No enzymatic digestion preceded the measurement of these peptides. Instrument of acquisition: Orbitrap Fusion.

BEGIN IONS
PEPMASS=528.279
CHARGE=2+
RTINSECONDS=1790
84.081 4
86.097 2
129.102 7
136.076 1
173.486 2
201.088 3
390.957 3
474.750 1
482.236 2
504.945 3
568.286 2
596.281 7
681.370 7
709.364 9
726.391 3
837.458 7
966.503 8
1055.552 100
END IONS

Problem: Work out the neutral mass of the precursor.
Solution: Taking the proton mass 1.00728 off the m/z and then multiplying by 2 gives 1054.543 Da.

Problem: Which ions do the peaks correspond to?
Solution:
482.236  b4
596.281  b5
709.364  b6
837.458  b7
966.503  b8
201.088  y2-H2O
474.750  b8-H2O(2+)
568.286  a5
681.370  a6
1055.552  precursor
84.081  immonium K-NH3
86.097  immonium L/I

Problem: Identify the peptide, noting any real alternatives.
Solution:
  [Gln->pyro-Glu]-QVDRNIKEA (0.99)